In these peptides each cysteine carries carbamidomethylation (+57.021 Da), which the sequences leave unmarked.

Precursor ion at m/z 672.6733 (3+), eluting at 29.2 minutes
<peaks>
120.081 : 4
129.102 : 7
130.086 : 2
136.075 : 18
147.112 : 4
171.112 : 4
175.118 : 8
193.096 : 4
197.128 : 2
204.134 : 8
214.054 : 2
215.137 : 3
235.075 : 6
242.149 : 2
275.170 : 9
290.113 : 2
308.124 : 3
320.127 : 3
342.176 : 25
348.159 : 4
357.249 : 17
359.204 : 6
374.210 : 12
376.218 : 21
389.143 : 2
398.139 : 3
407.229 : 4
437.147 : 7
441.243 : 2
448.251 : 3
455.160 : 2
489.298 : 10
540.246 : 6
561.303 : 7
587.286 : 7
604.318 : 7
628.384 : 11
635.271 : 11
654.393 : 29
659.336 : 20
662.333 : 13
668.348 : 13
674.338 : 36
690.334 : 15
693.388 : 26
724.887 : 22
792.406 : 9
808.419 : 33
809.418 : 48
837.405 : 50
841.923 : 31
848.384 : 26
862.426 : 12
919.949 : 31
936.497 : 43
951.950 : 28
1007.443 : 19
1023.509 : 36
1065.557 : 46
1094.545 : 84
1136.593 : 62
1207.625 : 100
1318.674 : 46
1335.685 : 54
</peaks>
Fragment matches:
mz,ion
120.081,Imm-F
129.102,y1-H2O
130.086,y1-NH3
136.075,Imm-Y
147.112,y1
171.112,b2
197.128,internal IT-H2O
204.134,y2
215.137,internal IT
235.075,internal SM(+15.99)
242.149,internal IQ
275.170,y3
290.113,internal GYS-H2O
308.124,internal GYS
348.159,internal SM(+15.99)I
376.218,y4
398.139,internal YSM(+15.99)
455.160,internal GYSM(+15.99)
489.298,y5
604.318,y12²⁺
659.336,y13-H2O²⁺
668.348,y13²⁺
693.388,y7
724.887,y14²⁺
808.419,y8
841.923,y16²⁺
1065.557,y10
1136.593,y11
1207.625,y12
1318.674,y13-NH3
1335.685,y13
Best hit: IGYSM(+15.99)IQAAEKDGFITAGK
Est. probability: 99%
Mods: oxidation on M5 | Calculated monoisotopic mass: 2015.0034 Da | Share of listed intensity explained: 48% | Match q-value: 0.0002 | Precursor neutral mass: 2014.998 Da | Order not fixed by the main ion series: I1-G2, S4-M5, E10-K11, G13-F14

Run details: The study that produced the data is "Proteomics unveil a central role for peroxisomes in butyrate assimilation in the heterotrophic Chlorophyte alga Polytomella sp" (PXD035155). The sample was sourced from Polytomella sp. SAG 198.80. The study asks which metabolic pathways let the non-photosynthetic green alga Polytomella sp. assimilate butyrate, a volatile fatty acid found in dark fermentation effluents. Cells were grown on acetate or butyrate at 1 gC/L, sampled in exponential phase and compared by label-free quantitative proteomics, with three biological replicates per carbon source. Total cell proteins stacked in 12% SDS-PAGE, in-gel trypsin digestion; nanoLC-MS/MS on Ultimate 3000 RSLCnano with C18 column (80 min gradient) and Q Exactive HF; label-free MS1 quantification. Protease: trypsin. Instrument | Q Exactive HF.